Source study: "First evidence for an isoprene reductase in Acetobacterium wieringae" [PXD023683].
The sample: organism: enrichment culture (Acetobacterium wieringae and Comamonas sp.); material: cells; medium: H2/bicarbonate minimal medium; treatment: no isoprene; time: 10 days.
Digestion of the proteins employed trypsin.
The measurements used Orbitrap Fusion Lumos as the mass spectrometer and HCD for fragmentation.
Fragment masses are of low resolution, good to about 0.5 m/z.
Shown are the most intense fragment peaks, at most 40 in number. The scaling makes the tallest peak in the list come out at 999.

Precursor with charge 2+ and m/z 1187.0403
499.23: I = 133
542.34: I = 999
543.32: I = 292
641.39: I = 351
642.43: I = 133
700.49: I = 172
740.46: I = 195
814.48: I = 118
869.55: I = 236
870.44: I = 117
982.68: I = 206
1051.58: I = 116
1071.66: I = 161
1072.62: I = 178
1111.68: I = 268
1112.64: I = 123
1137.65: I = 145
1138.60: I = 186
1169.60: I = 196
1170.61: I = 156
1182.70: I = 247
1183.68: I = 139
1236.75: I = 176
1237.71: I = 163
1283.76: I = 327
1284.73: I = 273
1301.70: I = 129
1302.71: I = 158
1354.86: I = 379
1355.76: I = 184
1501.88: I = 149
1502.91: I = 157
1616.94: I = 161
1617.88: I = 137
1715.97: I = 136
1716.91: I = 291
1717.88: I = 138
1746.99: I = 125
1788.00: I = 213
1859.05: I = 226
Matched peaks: 542.34: y6; 641.39: y7; 740.46: y8; 869.55: y9; 982.68: y10; 1111.68: y11; 1182.70: y12; 1283.76: y13; 1354.86: y14; 1501.88: y15; 1616.94: y16; 499.23: b4; 543.32: y6+i; 870.44: y9+i; 1112.64: y11+i; 1183.68: y12+i; 1284.73: y13+i; 1355.76: y14+i; 1502.91: y15+i; 1617.88: y16+i
Putative peptide: YGMM(+15.99)EEDFATAELEVVPAGAAR
Certainty: low, 50%
Lower-ranked matches: YGM(+15.99)MEEDFATAELEVVPAGAAR [low, 45%]
Same sequence; the site is what is uncertain.
Observed mass: 2372.066 Da